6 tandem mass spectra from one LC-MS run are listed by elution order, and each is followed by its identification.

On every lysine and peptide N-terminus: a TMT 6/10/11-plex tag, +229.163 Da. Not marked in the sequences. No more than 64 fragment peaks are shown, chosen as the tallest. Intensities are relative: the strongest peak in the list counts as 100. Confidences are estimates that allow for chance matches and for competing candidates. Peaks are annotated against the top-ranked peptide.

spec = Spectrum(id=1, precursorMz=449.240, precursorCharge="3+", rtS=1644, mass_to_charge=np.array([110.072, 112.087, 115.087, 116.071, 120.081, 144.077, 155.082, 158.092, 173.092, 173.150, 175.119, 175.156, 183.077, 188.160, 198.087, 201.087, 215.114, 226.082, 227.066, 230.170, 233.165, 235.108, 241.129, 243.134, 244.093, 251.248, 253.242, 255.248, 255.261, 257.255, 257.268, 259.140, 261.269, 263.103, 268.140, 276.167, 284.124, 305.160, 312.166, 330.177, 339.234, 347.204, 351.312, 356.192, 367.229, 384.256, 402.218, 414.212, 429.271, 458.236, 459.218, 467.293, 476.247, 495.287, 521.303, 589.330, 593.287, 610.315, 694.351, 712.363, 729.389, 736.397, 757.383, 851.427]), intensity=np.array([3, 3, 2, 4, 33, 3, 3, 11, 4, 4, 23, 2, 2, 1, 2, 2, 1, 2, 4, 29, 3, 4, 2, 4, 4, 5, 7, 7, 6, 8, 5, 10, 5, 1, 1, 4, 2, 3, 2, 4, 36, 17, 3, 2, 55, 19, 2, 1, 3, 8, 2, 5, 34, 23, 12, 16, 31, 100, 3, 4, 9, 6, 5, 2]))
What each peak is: 110.072 = imm(H) | 112.087 = imm(R-NH3) | 120.081 = imm(F) | 155.082 = int AT-H2O | 158.092 = y1-NH3 | 173.092 = int AT | 175.119 = y1 | 183.077 = int EA-H2O | 201.087 = int EA | 230.170 = tag ion | 235.108 = int DF-CO | 243.134 = int IE | 244.093 = int QD | 259.140 = y2-NH3 | 263.103 = int DF | 276.167 = y2 | 330.177 = y3-NH3 | 339.234 = a1 | 347.204 = y3 | 367.229 = b1 | 458.236 = y4-H2O | 459.218 = y4-NH3 | 467.293 = a2 | 476.247 = y4 | 495.287 = b2 | 589.330 = y5 | 593.287 = b3-NH3 | 610.315 = b3 | 729.389 = a4 | 736.397 = y6 | 757.383 = b4 | 851.427 = y7
ID: HQDFIEATR [secure]
Formula: C56[13C]4H93N16[15N]O18 | Intensity explained: 79% | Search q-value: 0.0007

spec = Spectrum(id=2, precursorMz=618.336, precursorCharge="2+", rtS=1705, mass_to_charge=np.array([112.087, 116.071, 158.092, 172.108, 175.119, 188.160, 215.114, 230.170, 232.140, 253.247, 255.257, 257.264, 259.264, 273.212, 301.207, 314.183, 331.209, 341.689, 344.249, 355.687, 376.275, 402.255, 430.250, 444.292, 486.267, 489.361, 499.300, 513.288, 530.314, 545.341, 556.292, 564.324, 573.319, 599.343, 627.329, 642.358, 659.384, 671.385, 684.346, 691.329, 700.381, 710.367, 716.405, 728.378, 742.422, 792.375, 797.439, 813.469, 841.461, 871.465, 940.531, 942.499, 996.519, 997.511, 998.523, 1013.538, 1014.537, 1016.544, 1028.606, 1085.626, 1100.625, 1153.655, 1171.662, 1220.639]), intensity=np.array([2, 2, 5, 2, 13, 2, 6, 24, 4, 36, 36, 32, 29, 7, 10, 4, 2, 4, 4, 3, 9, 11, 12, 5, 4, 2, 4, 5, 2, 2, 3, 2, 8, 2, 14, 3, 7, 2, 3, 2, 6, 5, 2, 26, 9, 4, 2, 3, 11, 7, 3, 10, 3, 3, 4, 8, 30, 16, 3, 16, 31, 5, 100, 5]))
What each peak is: 112.087 = imm(R-NH3) | 158.092 = y1-NH3 | 175.119 = y1 | 215.114 = y2-NH3 | 230.170 = tag ion | 232.140 = y2 | 273.212 = a1 | 301.207 = b1 | 314.183 = y3-NH3 | 331.209 = y3 | 402.255 = a2 | 430.250 = b2 | 444.292 = y4 | 513.288 = b3-CH4SO | 545.341 = y5 | 627.329 = b4-CH4SO | 642.358 = y6-NH3 | 659.384 = y6 | 691.329 = b4 | 728.378 = b5-CH4SO | 742.422 = y7-CH4SO | 792.375 = b5 | 841.461 = b6-CH4SO | 871.465 = y8-CH4SO | 940.531 = b7-CH4SO
ID: AEM(+15.99)NTLVGR [probable]
Formula: C48[13C]4H91N14[15N]O17S | Intensity explained: 31% | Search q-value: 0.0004

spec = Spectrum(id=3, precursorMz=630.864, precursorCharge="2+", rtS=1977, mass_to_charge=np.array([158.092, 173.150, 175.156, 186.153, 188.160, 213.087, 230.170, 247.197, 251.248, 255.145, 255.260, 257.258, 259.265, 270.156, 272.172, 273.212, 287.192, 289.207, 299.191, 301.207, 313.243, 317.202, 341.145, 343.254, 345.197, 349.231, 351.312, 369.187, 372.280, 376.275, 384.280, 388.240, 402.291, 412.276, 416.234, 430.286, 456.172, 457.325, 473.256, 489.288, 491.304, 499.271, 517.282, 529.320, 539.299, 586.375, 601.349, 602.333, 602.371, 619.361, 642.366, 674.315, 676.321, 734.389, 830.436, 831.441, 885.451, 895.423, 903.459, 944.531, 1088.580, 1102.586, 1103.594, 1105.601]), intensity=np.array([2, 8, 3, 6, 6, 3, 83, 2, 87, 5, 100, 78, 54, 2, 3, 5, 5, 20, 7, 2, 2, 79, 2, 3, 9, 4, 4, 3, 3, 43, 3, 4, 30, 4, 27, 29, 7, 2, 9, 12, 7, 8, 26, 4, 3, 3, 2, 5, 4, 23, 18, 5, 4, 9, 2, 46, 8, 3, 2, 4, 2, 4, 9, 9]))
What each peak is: 230.170 = tag ion | 289.207 = a1 | 317.202 = b1 | 341.145 = int PDQ | 376.275 = y1 | 402.291 = a2 | 412.276 = b2-H2O | 430.286 = b2 | 456.172 = int PDQD | 491.304 = y2 | 601.349 = y3-H2O | 602.333 = y3-NH3 | 619.361 = y3 | 642.366 = b4 | 734.389 = y4 | 831.441 = y5 | 885.451 = b6 | 944.531 = y6
ID: SIPDQDK [probable]
Formula: C49[13C]8H95N11[15N]2O18 | Intensity explained: 43%

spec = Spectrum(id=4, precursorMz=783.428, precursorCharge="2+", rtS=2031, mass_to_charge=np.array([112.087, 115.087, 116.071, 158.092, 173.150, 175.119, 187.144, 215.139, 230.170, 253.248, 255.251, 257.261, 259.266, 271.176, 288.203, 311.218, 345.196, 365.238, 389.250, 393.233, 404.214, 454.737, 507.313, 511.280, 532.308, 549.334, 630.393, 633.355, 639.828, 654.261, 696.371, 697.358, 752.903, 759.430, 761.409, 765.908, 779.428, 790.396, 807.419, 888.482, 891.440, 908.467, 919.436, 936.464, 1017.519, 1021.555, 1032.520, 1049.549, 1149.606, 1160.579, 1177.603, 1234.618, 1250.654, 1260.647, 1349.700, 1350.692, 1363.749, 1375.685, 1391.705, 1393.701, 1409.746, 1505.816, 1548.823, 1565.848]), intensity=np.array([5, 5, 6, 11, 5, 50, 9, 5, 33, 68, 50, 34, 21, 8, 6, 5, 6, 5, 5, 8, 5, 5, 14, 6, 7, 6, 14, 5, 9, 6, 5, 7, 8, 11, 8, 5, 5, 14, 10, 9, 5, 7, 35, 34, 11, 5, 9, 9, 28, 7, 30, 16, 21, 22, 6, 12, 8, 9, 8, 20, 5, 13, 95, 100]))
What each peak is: 112.087 = imm(R-NH3) | 158.092 = y1-NH3 | 175.119 = y1 | 230.170 = tag ion | 271.176 = y2-NH3 | 288.203 = y2 | 365.238 = a1 | 389.250 = y3 | 393.233 = b1 | 532.308 = b2-NH3 | 549.334 = b2 | 630.393 = y5 | 639.828 = b8++ | 696.371 = b9++ | 759.430 = y6 | 779.428 = a4 | 790.396 = b4-NH3 | 807.419 = b4 | 888.482 = y7 | 908.467 = a5 | 919.436 = b5-NH3 | 936.464 = b5 | 1017.519 = y8 | 1021.555 = a6 | 1032.520 = b6-NH3 | 1049.549 = b6 | 1149.606 = a7 | 1160.579 = b7-NH3 | 1177.603 = b7 | 1260.647 = b8-H2O | 1565.848 = precursor
ID: YREEELQTLR [secure]
Formula: C65[13C]4H113N18[15N]O22 | Intensity explained: 51% | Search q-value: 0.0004

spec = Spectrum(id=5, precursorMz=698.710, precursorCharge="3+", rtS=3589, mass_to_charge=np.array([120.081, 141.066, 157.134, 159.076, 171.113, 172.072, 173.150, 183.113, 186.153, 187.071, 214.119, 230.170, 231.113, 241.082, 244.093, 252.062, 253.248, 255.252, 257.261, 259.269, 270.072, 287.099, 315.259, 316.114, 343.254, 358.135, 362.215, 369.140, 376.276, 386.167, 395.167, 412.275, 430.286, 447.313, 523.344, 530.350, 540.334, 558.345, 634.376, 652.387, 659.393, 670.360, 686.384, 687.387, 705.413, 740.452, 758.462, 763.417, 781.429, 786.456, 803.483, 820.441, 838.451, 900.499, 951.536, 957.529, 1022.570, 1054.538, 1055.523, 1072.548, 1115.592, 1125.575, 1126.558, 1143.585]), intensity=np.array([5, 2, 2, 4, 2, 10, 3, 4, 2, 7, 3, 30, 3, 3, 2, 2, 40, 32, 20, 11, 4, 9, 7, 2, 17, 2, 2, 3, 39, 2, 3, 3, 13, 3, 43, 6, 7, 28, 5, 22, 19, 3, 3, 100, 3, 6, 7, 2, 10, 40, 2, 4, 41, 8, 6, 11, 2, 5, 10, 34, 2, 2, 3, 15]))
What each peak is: 120.081 = imm(F) | 159.076 = int DA-CO | 171.113 = int LG | 172.072 = int NG | 187.071 = int DA | 214.119 = int VN | 230.170 = tag ion | 244.093 = int GDA | 287.099 = int NGD | 315.259 = a1 | 316.114 = int GEE | 343.254 = b1 | 358.135 = int NGDA | 376.276 = y1 | 386.167 = int VNGD | 412.275 = b2-H2O | 430.286 = b2 | 523.344 = y2 | 530.350 = a3 | 540.334 = b3-H2O | 558.345 = b3 | 634.376 = y3-H2O | 652.387 = y3 | 659.393 = a4 | 670.360 = b4-NH3 | 687.387 = b4 | 758.462 = a5 | 763.417 = y4-H2O | 781.429 = y4 | 786.456 = b5 | 820.441 = y5-H2O | 838.451 = y5 | 900.499 = b6 | 951.536 = y6 | 957.529 = b7 | 1022.570 = y7 | 1054.538 = b8-H2O | 1055.523 = b8-NH3 | 1072.548 = b8 | 1115.592 = a9 | 1125.575 = b9-H2O | 1126.558 = b9-NH3 | 1143.585 = b9
ID: ISQEVNGDALGEEFK [secure]
Formula: C86[13C]8H150N20[15N]2O31 | Intensity explained: 80% | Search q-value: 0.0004

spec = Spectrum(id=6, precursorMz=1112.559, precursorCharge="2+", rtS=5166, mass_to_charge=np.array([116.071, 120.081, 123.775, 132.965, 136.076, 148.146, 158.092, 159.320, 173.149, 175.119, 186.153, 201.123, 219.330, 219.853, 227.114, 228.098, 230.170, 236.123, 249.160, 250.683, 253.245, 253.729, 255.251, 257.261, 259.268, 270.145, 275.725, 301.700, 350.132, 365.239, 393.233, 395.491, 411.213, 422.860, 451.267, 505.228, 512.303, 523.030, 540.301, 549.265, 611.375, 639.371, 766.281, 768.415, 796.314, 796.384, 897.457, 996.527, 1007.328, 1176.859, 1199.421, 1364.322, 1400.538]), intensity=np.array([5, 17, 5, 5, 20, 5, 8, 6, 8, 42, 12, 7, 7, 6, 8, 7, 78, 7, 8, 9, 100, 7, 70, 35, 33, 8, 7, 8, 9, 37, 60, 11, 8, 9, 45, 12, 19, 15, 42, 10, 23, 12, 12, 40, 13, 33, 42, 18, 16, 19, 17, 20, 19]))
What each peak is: 120.081 = imm(F) | 136.076 = imm(Y) | 158.092 = y1-NH3 | 175.119 = y1 | 230.170 = tag ion | 365.239 = a1 | 393.233 = b1 | 451.267 = y3 | 505.228 = int FVEE | 512.303 = a2 | 540.301 = b2 | 549.265 = y4-NH3 | 611.375 = a3 | 639.371 = b3 | 768.415 = b4 | 796.384 = y6 | 897.457 = b5 | 996.527 = b6
ID: YFVEEVIGFDETDLYR [secure]
Formula: C101[13C]4H151N20[15N]O32 | Intensity explained: 51% | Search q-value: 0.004

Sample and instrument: The sample is from Lathyrus oleraceus subsp. oleraceus. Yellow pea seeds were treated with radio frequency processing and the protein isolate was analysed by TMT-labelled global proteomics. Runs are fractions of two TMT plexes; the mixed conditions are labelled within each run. Sample conditions: material: seed protein isolate. The proteins were cleaved with trypsin. Measured on Q Exactive.